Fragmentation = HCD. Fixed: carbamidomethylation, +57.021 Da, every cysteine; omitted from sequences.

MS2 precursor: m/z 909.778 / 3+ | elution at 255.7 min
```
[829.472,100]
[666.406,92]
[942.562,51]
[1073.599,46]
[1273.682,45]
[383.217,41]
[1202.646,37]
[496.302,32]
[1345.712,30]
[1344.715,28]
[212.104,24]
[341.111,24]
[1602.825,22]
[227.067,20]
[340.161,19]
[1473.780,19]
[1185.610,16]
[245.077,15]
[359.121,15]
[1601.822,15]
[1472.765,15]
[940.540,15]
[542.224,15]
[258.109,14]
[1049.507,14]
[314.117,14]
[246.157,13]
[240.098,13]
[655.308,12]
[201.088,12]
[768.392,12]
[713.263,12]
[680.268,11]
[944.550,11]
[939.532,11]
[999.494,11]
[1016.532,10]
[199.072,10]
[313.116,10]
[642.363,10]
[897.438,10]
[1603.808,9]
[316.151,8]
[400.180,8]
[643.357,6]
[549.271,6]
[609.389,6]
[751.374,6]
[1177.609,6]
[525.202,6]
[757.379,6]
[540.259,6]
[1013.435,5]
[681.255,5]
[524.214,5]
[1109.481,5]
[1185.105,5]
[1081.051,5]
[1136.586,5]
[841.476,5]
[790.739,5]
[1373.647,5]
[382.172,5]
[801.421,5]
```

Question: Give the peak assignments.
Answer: 246.157 (y2 +AR), 383.217 (y3 +H), 496.302 (y4 +I), 609.389 (y5 +L), 666.406 (y6 +G), 829.472 (y7 +Y), 942.562 (y8 +L), 1073.599 (y9 +M), 1202.646 (y10 +E), 1273.682 (y11 +A), 1344.715 (y12 +A), 1472.765 (y13 +Q), 1601.822 (y14 +E), 801.421 (y14^2), 1136.586 (y20^2), 1185.105 (y21^2 +P), 245.077 (b2 +ED), 359.121 (b3 +N), 1013.435 (b9), 1185.610 (y10-17), 227.067 (b2-18), 341.111 (b3-18), 680.268 (b6-18), 681.255 (b6-17), 1109.481 (b10-17), 201.088 (int(AE)), 212.104 (int(NP)), 240.098 (int(EQ-18)), 258.109 (int(EQ)), 316.151 (int(SDL)), 340.161 (int(PNQ)), 542.224 (int(PNQSD)), 655.308 (int(PNQSDL)), 1345.712 (y12 M+1), 1473.780 (y13 M+1), 1602.825 (y14 M+1)

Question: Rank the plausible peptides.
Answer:
  EDNPNQSDLIEQAAEMLYGLIHAR | 99%

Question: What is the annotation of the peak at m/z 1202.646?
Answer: m/z 1202.646 is identified as y10, representing the last 10 residues (EMLYGLIHAR), charge 1+.

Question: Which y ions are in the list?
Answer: y2, y3, y4, y5, y6, y7, y8, y9, y10, y11, y12, y13, y14, y20 and y21.